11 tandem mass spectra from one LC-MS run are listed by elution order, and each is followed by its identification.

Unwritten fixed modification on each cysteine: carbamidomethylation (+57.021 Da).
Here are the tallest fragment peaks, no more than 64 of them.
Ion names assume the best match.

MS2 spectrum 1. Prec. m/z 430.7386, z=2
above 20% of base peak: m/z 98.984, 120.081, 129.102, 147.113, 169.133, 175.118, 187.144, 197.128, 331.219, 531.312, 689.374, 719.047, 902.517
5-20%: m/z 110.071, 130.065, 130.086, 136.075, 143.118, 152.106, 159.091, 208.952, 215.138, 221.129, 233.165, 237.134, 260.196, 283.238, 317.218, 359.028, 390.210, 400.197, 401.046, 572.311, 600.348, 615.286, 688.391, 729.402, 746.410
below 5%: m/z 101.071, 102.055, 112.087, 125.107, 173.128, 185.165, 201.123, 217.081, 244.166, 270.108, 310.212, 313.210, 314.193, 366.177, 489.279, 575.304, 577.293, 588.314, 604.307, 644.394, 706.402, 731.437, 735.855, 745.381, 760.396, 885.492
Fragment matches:
| m/z | ion |
|---|---|
| 147.113 | y1 +K |
| 260.196 | y2 +L |
| 317.218 | y3 +G |
| 531.312 | y5 +VD |
| 644.394 | y6 +L |
| 731.437 | y7 +S |
| 217.081 | b2 +ES |
| 129.102 | y1-H2O |
| 130.086 | y1-NH3 |
| 314.193 | y6-NH3²⁺ |
| 102.055 | a1 |
Potential peptides:
#1 ESLVDGLK - 90%
PTMs: none
Elemental formula: C37H65N9O14
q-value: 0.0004
Species: Schistosoma mansoni
Neutral mass: 859.463 Da
Order not shown by the fragments: V4-D5

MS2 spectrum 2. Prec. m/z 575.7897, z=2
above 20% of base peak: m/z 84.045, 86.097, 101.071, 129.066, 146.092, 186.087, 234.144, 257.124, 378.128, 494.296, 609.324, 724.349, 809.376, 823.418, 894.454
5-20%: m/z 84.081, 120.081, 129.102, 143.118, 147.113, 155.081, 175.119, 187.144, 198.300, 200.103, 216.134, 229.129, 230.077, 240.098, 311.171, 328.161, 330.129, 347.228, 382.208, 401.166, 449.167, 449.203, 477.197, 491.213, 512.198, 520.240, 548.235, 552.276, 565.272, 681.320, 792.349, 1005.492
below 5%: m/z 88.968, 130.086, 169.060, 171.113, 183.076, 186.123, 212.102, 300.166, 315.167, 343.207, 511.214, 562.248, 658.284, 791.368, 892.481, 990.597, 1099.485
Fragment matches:
| m/z | ion |
|---|---|
| 147.113 | y1 +K |
| 234.144 | y2 +S |
| 347.228 | y3 +I |
| 494.296 | y4 +F |
| 609.324 | y5 +D |
| 724.349 | y6 +D |
| 823.418 | y7 +V |
| 894.454 | y8 +A |
| 129.066 | b2 +AG |
| 257.124 | b3 +Q |
| 328.161 | b4 +A |
| 129.102 | y1-H2O |
| 130.086 | y1-NH3 |
| 216.134 | y2-H2O |
| 1005.492 | y9-NH3 |
| 240.098 | b3-NH3 |
| 101.071 | a2 |
| 229.129 | a3 |
| 300.166 | a4 |
| 143.118 | int. AV-CO |
| 171.113 | int. AV |
| 186.087 | int. GQ |
| 200.103 | int. QA |
| 330.129 | int. VDD |
| 378.128 | int. DDF |
| 401.166 | int. AVDD |
| 477.197 | int. VDDF |
| 491.213 | int. DDFI |
| 84.045 | imm. Q-NH3 |
| 84.081 | imm. K-NH3 |
| 86.097 | imm. L/I |
| 120.081 | imm. F |
Potential peptides:
#1 AGQAVDDFISK - 99%
PTMs: none
Elemental formula: C50H79N13O18
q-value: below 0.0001
Species: Schistosoma mansoni
Neutral mass: 1149.565 Da
Order not shown by the fragments: A1-G2
Likely co-fragmented peptide: DGGIQETFER, charge 2, m/z 576.27; its peaks: y1 175.119, b3 230.077, y4 552.276, y5 681.320, y6 809.376

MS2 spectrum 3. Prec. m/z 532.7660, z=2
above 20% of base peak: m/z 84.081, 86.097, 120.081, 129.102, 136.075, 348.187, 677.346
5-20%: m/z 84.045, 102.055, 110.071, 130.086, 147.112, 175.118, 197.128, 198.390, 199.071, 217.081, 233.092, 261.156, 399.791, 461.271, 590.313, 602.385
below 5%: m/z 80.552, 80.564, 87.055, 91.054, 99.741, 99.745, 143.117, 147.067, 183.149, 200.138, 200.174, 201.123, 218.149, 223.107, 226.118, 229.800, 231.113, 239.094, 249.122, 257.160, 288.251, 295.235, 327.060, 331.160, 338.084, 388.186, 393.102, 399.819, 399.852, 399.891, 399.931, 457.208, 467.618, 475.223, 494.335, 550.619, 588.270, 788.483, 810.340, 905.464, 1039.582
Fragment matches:
| m/z | ion |
|---|---|
| 147.112 | y1 +K |
| 261.156 | y2 +N |
| 348.187 | y3 +S |
| 461.271 | y4 +I |
| 590.313 | y5 +E |
| 677.346 | y6 +S |
| 388.186 | b3 +(-17.03)-QLY |
| 475.223 | b4 +S |
| 129.102 | y1-H2O |
| 130.086 | y1-NH3 |
| 331.160 | y3-NH3 |
| 457.208 | b4-H2O |
| 84.045 | a1 |
| 197.128 | a2 |
| 199.071 | int. SE-H2O |
| 201.123 | int. IS |
| 217.081 | int. SE |
| 84.081 | imm. K-NH3 |
| 86.097 | imm. L/I |
| 87.055 | imm. N |
| 102.055 | imm. E |
| 136.075 | imm. Y |
Potential peptides:
#1 (-17.03)-QLYSEISNK - 99%
PTMs: cyclisation to pyroglutamate on the N-terminus
Elemental formula: C47H73N11O17
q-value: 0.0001
Species: Schistosoma mansoni
Neutral mass: 1063.517 Da
Order not shown by the fragments: Q1-Y3

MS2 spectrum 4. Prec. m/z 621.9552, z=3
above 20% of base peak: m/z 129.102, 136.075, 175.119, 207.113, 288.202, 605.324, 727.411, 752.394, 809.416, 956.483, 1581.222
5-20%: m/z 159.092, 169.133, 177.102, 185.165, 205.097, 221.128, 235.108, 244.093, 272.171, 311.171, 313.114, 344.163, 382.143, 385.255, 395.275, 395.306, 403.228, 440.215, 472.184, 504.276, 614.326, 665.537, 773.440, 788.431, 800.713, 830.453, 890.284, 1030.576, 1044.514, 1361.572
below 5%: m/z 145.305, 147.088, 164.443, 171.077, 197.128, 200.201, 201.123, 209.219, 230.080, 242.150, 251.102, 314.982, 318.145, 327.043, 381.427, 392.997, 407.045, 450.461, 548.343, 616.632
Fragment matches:
| m/z | ion |
|---|---|
| 175.119 | y1 +R |
| 288.202 | y2 +L |
| 403.228 | y3 +D |
| 504.276 | y4 +T |
| 605.324 | y5 +T |
| 752.394 | y6 +F |
| 809.416 | y7 +G |
| 956.483 | y8 +F |
| 235.108 | b2 +AY |
| 382.143 | b3 +M(+15.99) |
| 318.145 | b3-CH4SO |
| 207.113 | a2 |
| 169.133 | int. PV-CO |
| 177.102 | int. FG-CO |
| 197.128 | int. PV |
| 205.097 | int. FG |
| 244.093 | int. NE |
| 311.171 | int. PVN |
| 344.163 | int. M(+15.99)PV |
| 440.215 | int. PVNE |
| 136.075 | imm. Y |
Potential peptides:
#1 AYM(+15.99)PVNESFGFTTDLR - 99%
PTMs: oxidation on M3
Elemental formula: C83H122N20O27S
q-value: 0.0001
Species: Schistosoma mansoni
Neutral mass: 1862.844 Da
Order not shown by the fragments: A1-Y2, P4-S8

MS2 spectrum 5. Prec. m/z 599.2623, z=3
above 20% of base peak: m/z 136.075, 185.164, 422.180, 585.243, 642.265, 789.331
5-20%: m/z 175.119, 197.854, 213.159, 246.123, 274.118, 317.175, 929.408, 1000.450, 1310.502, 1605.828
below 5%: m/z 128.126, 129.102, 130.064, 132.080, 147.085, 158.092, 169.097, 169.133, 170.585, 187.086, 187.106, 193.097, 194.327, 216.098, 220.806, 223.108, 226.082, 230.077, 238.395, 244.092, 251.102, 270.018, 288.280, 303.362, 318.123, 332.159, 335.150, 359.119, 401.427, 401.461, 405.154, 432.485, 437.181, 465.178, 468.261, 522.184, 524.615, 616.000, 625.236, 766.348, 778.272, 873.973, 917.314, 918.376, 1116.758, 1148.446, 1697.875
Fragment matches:
| m/z | ion |
|---|---|
| 175.119 | y1 +R |
| 335.150 | y2 +C |
| 422.180 | y3 +S |
| 585.243 | y4 +Y |
| 642.265 | y5 +G |
| 789.331 | y6 +F |
| 918.376 | y7 +E |
| 1310.502 | y10 +YDN |
| 213.159 | b2 +LV |
| 158.092 | y1-NH3 |
| 318.123 | y2-NH3 |
| 405.154 | y3-NH3 |
| 625.236 | y5-NH3 |
| 468.261 | b4-H2O |
| 185.164 | a2 |
| 169.097 | int. VS-H2O |
| 187.106 | int. VS |
| 216.098 | int. NE-CO |
| 223.108 | int. YS-CO |
| 226.082 | int. NE-H2O |
| 230.077 | int. DN |
| 244.092 | int. NE |
| 246.123 | int. SW-CO |
| 251.102 | int. YS |
| 274.118 | int. SW |
| 359.119 | int. DNE |
| 437.181 | int. SWY |
| 465.178 | int. WYD |
| 522.184 | int. YDNE |
| 136.075 | imm. Y |
Potential peptides:
#1 LVSWYDNEFGYSCR - 99%
PTMs: only the fixed ones
Elemental formula: C81H110N20O25S
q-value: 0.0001
Species: Schistosoma mansoni
Neutral mass: 1794.765 Da
Order not shown by the fragments: L1-V2, S3-W4, Y5-N7

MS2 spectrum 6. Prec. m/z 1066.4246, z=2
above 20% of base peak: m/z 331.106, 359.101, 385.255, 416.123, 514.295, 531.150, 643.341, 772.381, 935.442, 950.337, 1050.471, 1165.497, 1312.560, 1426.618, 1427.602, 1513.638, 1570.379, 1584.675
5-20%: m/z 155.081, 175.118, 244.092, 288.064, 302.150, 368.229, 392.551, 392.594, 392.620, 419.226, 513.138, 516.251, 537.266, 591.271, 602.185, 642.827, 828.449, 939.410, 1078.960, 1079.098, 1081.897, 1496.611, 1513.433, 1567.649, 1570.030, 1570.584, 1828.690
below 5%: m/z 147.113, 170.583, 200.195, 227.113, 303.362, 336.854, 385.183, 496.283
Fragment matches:
| m/z | ion |
|---|---|
| 175.118 | y1 +R |
| 385.255 | y3 +PL |
| 514.295 | y4 +E |
| 643.341 | y5 +E |
| 772.381 | y6 +E |
| 935.442 | y7 +Y |
| 1050.471 | y8 +D |
| 1165.497 | y9 +D |
| 1312.560 | y10 +F |
| 1426.618 | y11 +N |
| 1513.638 | y12 +S |
| 1584.675 | y13 +A |
| 368.229 | y3-NH3 |
| 496.283 | y4-H2O |
| 1496.611 | y12-NH3 |
| 1567.649 | y13-NH3 |
| 950.337 | b10-NH3 |
| 244.092 | int. AGD |
Potential peptides:
#1 CSGAGDASNFDDYEEEPLR - 99%
PTMs: only the fixed ones
Elemental formula: C87H126N24O37S
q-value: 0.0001
Species: Schistosoma mansoni
Neutral mass: 2130.835 Da
Order not shown by the fragments: C1-D6, P17-L18

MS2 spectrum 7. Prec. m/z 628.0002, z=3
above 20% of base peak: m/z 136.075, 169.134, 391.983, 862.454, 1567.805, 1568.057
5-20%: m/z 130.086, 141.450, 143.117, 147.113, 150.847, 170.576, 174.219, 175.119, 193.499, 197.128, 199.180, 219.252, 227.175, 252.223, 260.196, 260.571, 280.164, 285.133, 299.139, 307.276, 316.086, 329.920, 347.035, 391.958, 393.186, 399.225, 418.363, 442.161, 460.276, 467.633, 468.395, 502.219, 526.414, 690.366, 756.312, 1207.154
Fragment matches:
| m/z | ion |
|---|---|
| 147.113 | y1 +K |
| 260.196 | y2 +I |
| 460.276 | y4 +AE |
| 690.366 | y6 +TE |
| 862.454 | y8 +TA |
| 442.161 | b3 +YYD |
| 130.086 | y1-NH3 |
| 299.139 | a2 |
| 399.225 | int. DLLG |
| 136.075 | imm. Y |
Potential peptides:
#1 YYDLLGVPVTATEAEIK - 90%
PTMs: none
Elemental formula: C87H136N18O28
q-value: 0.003
Species: Schistosoma mansoni
Neutral mass: 1880.979 Da
Order not shown by the fragments: Y1-D3, L4-V9, T10-A11, T12-E13, A14-E15

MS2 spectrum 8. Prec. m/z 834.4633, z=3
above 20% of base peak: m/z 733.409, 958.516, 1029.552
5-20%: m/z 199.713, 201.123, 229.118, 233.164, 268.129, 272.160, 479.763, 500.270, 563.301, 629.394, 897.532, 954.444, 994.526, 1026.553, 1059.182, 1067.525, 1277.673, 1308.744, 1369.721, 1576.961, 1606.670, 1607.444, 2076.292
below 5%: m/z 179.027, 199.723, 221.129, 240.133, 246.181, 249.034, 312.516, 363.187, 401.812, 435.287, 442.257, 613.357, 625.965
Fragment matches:
| m/z | ion |
|---|---|
| 246.181 | y2 +VK |
| 563.301 | y5 +STE |
| 733.409 | y7 +GL |
| 958.516 | y9 +PQ |
| 479.763 | y9²⁺ |
| 1029.552 | y10 +A |
| 1277.673 | y12 +TF |
| 229.118 | b2 +VE |
| 500.270 | b5 +TGI |
| 613.357 | b6 +I |
| 1026.553 | b10 |
| 201.123 | a2 |
| 272.160 | int. TGI |
Potential peptides:
#1 VETGIIKPGMVVTFAPQGLSTEVK - 90%
PTMs: none
Elemental formula: C113H189N27O34S
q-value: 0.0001
Species: Schistosoma mansoni
Neutral mass: 2500.368 Da
Order not shown by the fragments: V1-E2, T3-I5, K7-M10, T13-F14, P16-Q17, G18-L19, S20-E22, V23-K24

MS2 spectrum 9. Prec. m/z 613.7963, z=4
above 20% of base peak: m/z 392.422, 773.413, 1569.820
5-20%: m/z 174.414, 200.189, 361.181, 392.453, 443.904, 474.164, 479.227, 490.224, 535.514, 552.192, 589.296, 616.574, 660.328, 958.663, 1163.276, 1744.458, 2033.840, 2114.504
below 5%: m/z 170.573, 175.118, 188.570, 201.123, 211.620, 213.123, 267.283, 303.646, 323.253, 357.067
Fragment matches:
| m/z | ion |
|---|---|
| 175.118 | y1 +R |
| 361.181 | y3 +EG |
| 490.224 | y4 +E |
| 589.296 | y5 +V |
| 660.328 | y6 +A |
| 773.413 | y7 +L |
| 474.164 | b5-H2O |
Potential peptides:
#1 SAADM(+15.99)VLADDNFNSIVLAVEEGR - 90%
PTMs: oxidation on M5
Elemental formula: C103H166N28O39S
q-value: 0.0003
Neutral mass: 2451.156 Da
Order not shown by the fragments: S1-V16, E21-G22

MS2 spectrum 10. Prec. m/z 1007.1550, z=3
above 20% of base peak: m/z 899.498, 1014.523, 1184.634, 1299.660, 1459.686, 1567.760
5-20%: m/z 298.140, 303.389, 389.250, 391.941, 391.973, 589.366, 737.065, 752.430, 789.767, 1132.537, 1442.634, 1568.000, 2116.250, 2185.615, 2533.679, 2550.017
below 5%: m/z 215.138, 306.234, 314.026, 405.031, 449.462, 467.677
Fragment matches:
| m/z | ion |
|---|---|
| 389.250 | y3 +ITR |
| 589.366 | y5 +TV |
| 752.430 | y6 +Y |
| 899.498 | y7 +F |
| 1014.523 | y8 +D |
| 1184.634 | y10 +GI |
| 1299.660 | y11 +D |
| 1459.686 | y12 +C |
| 215.138 | b2 +TL |
| 1132.537 | b11 |
Potential peptides:
#1 TLSSSAQTNLEIDSLCDGIDFYTVITR - 90%
PTMs: only the fixed ones
Elemental formula: C129H207N33O48S
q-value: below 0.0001
Neutral mass: 3018.443 Da
Order not shown by the fragments: T1-L2, S3-E11, I12-L15, G18-I19, T23-V24, I25-R27

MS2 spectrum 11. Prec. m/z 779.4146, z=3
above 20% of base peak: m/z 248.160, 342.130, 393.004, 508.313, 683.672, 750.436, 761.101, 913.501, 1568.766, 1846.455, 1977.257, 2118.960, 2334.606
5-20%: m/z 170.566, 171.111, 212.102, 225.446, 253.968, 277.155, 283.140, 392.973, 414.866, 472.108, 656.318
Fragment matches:
| m/z | ion |
|---|---|
| 248.160 | y2 +TK |
| 508.313 | y4 +FL |
| 750.436 | y6 +LE |
| 913.501 | y7 +Y |
| 171.111 | b2 +AV |
| 656.318 | b7 |
| 1568.766 | b15-H2O |
| 277.155 | int. LY |
| 342.130 | int. PED |
Potential peptides:
#1 AVVGEEALSPEDLLYLEFLTK - 90%
PTMs: none
Elemental formula: C108H170N22O35
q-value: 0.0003
Species: Schistosoma mansoni
Neutral mass: 2335.222 Da
Order not shown by the fragments: A1-V2, V3-A7, L8-L14, L16-E17, F18-L19, T20-K21

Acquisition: Taxonomy: Schistosoma mansoni. Conditions of this sample: material: esophageal fragment of adult worm; time: adult, 45 days after mouse infection. Proteins were proteolysed with trypsin. Instrument = Q Exactive HF.